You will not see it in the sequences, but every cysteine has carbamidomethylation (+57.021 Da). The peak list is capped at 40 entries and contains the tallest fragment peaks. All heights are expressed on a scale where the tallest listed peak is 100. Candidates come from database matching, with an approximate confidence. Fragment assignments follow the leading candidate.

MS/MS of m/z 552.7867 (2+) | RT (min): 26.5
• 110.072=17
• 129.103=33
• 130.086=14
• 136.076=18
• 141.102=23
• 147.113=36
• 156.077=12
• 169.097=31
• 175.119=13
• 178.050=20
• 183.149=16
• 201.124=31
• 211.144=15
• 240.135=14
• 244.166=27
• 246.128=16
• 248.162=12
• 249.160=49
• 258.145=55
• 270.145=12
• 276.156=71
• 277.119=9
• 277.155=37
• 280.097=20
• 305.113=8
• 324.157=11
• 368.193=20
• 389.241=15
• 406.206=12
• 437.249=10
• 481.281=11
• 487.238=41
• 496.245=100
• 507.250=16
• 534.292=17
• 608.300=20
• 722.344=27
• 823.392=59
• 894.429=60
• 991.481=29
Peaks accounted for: 175.119 y1 +R | 507.250 y5 | 608.300 y6 +T | 722.344 y7 +N | 823.392 y8 +T | 894.429 y9 +A | 991.481 y10 +P | 496.245 y10^2 | 211.144 b2 +IP | 487.238 y10-H2O^2 | 183.149 a2 | 270.145 PAT internal
Sequences that fit:
* IPATNTSSSAR | 0.99
Modifications: none
Monoisotopic mass: 1103.5571 Da
Error: +1.6 ppm
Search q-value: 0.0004

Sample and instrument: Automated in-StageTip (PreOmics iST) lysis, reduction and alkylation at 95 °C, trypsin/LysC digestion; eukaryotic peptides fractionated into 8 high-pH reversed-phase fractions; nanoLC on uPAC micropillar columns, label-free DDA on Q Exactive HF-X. Conditions of this sample: organism: Gallus gallus; fraction: high-pH fraction 7. Peptides were produced with trypsin as the protease. Fragmented by HCD.